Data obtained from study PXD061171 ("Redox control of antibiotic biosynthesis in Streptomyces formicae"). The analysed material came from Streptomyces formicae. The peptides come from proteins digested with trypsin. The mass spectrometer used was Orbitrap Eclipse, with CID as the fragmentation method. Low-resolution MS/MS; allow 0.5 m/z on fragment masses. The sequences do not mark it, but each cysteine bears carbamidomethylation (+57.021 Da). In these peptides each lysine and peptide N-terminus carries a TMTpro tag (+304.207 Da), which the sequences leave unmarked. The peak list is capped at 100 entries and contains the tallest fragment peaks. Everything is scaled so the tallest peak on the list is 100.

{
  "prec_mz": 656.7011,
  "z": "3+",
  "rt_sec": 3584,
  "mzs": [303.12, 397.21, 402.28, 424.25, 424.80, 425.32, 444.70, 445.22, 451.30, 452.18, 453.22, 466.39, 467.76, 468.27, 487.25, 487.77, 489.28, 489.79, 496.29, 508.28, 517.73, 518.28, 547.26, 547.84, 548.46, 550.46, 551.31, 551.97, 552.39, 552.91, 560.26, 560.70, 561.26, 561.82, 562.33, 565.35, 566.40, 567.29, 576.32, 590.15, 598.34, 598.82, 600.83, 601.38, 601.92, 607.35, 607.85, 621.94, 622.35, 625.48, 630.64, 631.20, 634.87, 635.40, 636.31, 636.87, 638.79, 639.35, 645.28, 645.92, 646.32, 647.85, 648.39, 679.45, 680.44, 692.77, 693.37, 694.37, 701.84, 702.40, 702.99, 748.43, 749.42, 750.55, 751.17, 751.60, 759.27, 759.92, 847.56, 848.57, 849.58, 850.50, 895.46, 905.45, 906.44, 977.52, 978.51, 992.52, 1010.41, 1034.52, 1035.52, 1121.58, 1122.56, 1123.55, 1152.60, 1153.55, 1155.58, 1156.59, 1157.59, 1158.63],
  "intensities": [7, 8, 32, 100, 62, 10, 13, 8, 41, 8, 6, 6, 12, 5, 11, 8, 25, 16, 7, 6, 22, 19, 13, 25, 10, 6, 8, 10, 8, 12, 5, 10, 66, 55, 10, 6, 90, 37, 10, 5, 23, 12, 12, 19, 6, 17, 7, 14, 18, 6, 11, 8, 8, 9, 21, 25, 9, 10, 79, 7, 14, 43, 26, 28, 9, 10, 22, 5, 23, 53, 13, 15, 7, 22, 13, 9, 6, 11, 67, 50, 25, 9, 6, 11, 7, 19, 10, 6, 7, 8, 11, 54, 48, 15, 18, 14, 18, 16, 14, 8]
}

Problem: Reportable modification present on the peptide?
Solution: No, none.

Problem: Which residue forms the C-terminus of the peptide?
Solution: That is lysine (K).

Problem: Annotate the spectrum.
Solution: 424.25 [y5 2+], 451.30 [y1], 452.18 [y1 iso1], 467.76 [y6 2+], 489.28 [b7 2+], 496.29 [y7 2+], 517.73 [b8 2+], 560.26 [y9 2+], 561.26 [b9 2+], 566.40 [y2], 567.29 [y2 iso1], 607.35 [a3], 635.40 [b3], 645.28 [b11 2+], 679.45 [y3], 680.44 [y3 iso1], 701.84 [b12 2+], 748.43 [b4], 749.42 [b4 iso1], 750.55 [y4 or b13-H2O 2+], 847.56 [y5], 977.52 [b7], 978.51 [b7 iso1], 1034.52 [b8], 1121.58 [b9], 1122.56 [b9 iso1]

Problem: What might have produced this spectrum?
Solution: ESNITGAGSPALDK, probability 99%

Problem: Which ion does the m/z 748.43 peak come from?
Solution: Ion: b4. m/z: 748.43. Corresponds to the first 4 residues (ESNI), charge 1+.

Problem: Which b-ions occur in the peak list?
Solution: b3, b4, b7, b8, b9, b11 and b12.

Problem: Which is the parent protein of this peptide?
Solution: Oligopeptide ABC transporter, periplasmic oligopeptide-binding protein OppA (KY5_0067, A0A291Q0Q4), residues 480 to 493.